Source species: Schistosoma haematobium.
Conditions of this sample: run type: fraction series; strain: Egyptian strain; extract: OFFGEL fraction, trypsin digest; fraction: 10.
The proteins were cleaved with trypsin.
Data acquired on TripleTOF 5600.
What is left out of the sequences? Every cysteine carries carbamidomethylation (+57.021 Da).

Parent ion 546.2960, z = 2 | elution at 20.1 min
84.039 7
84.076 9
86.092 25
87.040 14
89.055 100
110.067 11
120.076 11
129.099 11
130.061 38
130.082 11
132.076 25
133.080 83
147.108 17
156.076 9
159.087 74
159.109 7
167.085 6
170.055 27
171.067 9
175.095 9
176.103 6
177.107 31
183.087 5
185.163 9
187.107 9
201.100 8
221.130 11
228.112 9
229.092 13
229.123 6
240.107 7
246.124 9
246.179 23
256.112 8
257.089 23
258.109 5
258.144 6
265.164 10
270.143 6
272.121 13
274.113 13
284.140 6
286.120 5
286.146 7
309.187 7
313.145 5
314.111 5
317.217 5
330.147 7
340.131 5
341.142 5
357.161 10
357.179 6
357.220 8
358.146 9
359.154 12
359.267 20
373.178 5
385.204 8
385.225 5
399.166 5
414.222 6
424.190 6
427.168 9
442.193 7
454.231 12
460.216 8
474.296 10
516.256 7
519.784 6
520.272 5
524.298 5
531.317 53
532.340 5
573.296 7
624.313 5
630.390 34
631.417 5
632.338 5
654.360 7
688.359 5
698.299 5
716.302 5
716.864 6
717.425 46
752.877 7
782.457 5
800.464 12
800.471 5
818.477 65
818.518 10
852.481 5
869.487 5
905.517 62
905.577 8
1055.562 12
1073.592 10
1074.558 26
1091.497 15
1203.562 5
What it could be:
- WSTSVGDIVK: 0.99
Precursor error: +10.6 ppm; Backbone bonds with an ion: 8 of 9; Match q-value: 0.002
Fragment annotation: {"y2": 246.179, "y3": 359.267, "y4": 474.296, "y5": 531.317, "y6": 630.390, "y7": 717.425, "y8": 818.477, "y9": 905.517, "y8-H2O": 800.464, "b2-H2O": 256.112, "b3-H2O": 357.161, "a2": 246.124}